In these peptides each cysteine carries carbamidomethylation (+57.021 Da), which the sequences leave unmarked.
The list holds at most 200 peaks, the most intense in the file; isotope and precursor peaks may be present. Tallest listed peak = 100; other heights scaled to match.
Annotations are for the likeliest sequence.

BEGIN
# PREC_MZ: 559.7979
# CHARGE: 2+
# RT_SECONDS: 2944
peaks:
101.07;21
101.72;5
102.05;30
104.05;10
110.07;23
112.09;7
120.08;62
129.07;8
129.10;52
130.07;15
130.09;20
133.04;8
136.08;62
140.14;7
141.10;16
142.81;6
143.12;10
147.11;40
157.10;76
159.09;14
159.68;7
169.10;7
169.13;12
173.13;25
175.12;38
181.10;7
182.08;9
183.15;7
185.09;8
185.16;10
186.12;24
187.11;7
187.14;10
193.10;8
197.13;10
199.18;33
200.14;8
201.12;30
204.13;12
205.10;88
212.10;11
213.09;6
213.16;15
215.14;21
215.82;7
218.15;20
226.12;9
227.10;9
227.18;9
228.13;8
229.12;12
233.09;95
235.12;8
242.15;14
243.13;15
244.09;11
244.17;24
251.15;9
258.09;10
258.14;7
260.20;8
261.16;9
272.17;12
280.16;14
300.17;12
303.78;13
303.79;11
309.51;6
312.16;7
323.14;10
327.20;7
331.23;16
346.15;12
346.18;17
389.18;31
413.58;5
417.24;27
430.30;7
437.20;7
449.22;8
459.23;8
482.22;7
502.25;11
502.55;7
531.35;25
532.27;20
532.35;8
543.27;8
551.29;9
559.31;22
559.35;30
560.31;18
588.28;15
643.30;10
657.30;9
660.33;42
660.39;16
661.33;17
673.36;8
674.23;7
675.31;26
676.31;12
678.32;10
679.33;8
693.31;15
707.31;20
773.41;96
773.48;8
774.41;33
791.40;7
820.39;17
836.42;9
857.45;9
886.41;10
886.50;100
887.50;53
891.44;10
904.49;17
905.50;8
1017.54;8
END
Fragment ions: y(7) 886.50, y(6) 773.41, b(2) 233.09, a(2) 205.10, y(7) isotope 887.50, y(5) 660.33, y(1) 175.12, y(6) isotope 774.41, immonium E 102.05, y(3) 417.24, immonium Q 101.07, y(4) 532.27, y(5) isotope 661.33, b(3) 346.18, y(5)-NH3 643.30, immonium M 104.05, precursor-NH3²⁺ 551.29, y(8) 1017.54, immonium R-NH3 112.09
Peptide: TMILQDIER, probability 0.99
Modified residues: none | Elemental formula: C47H83N13O16S | Precursor error: +1.0 ppm | Bonds covered: 7 of 8 | Observed mass: 1117.581 Da

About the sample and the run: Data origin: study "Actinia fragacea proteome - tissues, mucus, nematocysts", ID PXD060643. Sample origin: Actinia fragacea. Recorded for this sample: material: nematocysts; extract: SDT buffer protein extract, trypsin digest. The digestion used trypsin. Instrument = Q Exactive HF.